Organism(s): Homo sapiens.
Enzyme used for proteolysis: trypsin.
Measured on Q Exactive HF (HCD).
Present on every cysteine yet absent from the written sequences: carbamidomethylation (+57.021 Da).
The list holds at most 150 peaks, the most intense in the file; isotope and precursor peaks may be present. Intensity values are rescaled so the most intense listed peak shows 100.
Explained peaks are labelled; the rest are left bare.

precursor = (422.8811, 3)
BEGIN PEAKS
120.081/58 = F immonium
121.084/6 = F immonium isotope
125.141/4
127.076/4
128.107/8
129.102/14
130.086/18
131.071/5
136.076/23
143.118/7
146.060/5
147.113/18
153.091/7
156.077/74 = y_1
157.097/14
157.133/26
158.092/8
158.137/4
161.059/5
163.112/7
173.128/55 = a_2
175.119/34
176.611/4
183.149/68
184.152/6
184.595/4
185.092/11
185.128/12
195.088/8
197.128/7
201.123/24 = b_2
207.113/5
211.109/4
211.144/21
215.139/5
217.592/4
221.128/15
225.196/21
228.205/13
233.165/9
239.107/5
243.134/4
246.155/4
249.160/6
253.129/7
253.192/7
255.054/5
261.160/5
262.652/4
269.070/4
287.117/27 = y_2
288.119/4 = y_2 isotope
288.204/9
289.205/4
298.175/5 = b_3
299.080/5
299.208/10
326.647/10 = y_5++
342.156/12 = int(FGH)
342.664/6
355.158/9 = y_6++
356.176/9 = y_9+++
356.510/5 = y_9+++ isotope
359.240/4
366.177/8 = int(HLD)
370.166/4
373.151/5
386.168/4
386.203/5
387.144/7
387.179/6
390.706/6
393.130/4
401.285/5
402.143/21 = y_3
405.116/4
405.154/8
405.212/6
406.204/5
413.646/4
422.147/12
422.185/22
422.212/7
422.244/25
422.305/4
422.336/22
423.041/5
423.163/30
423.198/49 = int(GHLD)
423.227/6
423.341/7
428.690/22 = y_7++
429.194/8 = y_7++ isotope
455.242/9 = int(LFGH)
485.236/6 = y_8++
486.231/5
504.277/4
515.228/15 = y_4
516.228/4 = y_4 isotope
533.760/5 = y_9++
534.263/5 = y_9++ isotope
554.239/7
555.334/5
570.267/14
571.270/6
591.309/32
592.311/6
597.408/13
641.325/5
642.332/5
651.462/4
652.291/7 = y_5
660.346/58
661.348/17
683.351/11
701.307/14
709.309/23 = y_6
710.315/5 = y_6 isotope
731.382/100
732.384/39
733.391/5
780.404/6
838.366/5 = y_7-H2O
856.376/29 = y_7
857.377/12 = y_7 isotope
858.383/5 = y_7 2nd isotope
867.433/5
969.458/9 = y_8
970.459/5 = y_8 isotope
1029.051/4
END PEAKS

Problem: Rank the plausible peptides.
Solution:
- ISPLFGHLDMH (firm, 99%)